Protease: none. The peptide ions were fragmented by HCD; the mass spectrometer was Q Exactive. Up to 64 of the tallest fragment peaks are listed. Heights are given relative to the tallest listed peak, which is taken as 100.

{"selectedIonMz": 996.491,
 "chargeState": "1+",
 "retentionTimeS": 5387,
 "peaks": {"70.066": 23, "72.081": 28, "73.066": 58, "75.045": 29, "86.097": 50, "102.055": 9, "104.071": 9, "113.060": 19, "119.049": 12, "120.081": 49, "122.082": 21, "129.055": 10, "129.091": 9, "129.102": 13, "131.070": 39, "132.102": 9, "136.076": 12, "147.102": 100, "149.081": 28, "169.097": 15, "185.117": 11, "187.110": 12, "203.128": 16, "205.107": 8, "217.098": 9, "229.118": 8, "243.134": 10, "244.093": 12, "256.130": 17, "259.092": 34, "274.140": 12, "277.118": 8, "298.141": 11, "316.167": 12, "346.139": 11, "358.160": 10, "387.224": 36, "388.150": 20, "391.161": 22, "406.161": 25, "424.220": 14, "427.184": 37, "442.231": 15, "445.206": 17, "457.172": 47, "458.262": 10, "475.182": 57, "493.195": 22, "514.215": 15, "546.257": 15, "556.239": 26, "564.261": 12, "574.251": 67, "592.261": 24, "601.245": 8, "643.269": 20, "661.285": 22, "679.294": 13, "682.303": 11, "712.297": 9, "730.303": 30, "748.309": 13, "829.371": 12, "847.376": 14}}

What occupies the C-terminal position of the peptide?
Leucine or isoleucine (L/I).

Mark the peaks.
132.10: y1; 259.09: b2; 406.16: b3; 493.20: b4; 592.26: b5; 679.29: b6; 387.22: y4-H2O; 475.18: b4-H2O; 574.25: b5-H2O; 661.29: b6-H2O; 748.31: b7-H2O; 847.38: b8-H2O; 102.06: a1; 256.13: internal SVS-H2O; 274.14: internal SVS; 72.08: V immonium; 86.10: L/I immonium; 120.08: F immonium

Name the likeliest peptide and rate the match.
EEFSVSSVL
Conf.: very strong, 99%
Other possibilities: none

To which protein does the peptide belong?
Serine/threonine-protein kinase MRCK alpha (CDC42BPA, Q5VT25), residues 1139 to 1147.

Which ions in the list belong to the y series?
y1.

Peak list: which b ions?
b2, b3, b4, b5 and b6.

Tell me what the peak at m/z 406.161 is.
The peak at m/z 406.161 is assigned to b3, which represents the first 3 residues (EEF), charge 1+.